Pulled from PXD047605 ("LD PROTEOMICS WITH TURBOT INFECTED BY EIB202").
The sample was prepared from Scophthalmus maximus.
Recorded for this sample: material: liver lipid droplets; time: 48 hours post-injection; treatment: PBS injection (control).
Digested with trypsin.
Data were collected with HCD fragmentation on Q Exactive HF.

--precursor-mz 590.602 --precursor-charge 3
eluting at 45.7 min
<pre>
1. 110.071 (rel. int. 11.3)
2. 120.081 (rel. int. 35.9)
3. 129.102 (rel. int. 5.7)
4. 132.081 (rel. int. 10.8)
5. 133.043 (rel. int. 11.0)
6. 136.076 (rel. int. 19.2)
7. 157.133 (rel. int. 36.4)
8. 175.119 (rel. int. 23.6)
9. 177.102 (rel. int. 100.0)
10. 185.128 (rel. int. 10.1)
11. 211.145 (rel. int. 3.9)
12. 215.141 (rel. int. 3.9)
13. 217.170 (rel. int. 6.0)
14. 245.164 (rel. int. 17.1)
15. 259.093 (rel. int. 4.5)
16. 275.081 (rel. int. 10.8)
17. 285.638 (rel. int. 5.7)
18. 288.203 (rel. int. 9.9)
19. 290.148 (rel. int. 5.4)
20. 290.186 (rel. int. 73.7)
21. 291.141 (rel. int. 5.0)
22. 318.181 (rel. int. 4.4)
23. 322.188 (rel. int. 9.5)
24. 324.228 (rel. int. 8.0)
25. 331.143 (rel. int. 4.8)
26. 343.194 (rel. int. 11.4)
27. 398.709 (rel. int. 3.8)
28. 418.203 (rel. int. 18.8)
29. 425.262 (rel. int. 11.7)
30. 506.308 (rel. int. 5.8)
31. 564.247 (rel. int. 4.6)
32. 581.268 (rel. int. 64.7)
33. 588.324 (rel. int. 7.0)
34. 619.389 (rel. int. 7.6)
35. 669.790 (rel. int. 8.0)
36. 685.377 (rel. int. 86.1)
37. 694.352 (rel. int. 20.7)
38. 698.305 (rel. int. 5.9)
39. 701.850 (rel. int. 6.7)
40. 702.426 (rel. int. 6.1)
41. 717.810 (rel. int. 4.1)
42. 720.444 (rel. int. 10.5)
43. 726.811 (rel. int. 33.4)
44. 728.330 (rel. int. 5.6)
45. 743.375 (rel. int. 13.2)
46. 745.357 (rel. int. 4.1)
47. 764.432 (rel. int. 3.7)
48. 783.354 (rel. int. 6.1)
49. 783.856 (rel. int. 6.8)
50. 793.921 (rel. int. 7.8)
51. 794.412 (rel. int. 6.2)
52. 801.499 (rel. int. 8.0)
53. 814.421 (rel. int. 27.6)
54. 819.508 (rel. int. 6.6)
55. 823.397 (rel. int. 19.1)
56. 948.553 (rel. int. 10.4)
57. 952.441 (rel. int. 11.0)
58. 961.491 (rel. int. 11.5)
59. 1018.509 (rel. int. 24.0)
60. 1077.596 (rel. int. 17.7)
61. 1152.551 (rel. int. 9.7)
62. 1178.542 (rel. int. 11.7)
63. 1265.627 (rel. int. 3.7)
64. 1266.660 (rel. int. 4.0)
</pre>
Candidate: (+57.02)-FIGGC(+57.02)C(+57.02)GFEPYHIR (0.85); or anything else (0.15)
Modified residues: carbamidomethylation on the N-terminus, carbamidomethylation on C5 and carbamidomethylation on C6; Formula: C79H112N22O21S2; Matched intensity: 58%
Fragment ions: 177.102 (a1), 685.377 (y5), 290.186 (a2), 120.081 (imm(F)), 726.811 (y12++), 814.421 (y6), 1018.509 (y8), 175.119 (y1), 136.076 (imm(Y)), 1178.542 (y9), 425.262 (y3), 961.491 (y7), 343.194 (y5++), 110.071 (imm(H)), 133.043 (imm(C(cam))), 275.081 (int GGC(+57.02)), 288.203 (y2), 669.790 (y10++), 588.324 (y4), 783.856 (y13++ M+1), 783.354 (y13++), 698.305 (y11++), 318.181 (b2), 717.810 (y12-H2O++), 398.709 (y6-H2O++)